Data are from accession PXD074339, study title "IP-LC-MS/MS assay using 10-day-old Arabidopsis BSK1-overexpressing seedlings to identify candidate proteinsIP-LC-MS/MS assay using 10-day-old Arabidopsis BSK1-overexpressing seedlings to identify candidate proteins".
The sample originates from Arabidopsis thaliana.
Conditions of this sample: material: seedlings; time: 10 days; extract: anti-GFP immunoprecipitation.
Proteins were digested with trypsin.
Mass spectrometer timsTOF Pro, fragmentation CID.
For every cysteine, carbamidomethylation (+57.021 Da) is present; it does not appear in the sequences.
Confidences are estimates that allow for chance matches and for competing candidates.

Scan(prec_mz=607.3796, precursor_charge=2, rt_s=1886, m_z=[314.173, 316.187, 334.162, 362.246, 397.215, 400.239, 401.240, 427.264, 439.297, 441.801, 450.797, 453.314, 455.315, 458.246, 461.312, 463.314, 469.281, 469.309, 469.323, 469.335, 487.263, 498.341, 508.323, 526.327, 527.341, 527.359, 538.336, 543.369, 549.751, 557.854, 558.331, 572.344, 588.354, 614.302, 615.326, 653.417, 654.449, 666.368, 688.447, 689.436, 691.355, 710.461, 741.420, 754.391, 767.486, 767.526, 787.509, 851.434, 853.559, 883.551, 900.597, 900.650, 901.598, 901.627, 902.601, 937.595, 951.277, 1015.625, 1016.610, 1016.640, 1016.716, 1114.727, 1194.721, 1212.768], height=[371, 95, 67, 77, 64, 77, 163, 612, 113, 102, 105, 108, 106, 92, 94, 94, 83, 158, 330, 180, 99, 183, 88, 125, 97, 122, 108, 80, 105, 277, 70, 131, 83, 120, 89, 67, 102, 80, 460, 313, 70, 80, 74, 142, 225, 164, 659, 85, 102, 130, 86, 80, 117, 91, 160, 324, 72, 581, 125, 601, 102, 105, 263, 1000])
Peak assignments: 362.246 -> y3 +SKK | 461.312 -> y4 +V | 688.447 -> y6 +VQ | 787.509 -> y7 +V | 900.597 -> y8 +L | 450.797 -> y8^2 | 1015.625 -> y9 +D | 557.854 -> y10^2 +V | 314.173 -> b3 +VVD | 427.264 -> b4 +L | 526.327 -> b5 +V | 572.344 -> y5-NH3 | 883.551 -> y8-NH3 | 441.801 -> y8-H2O^2 | 508.323 -> b5-H2O
Hits:
  VVDLVVQVSKK (99%)
Mods: none | Molecular formula: C55H100N14O16 | Explained intensity: 34% | Residues whose order the peaks leave open: V6-Q7, S9-K11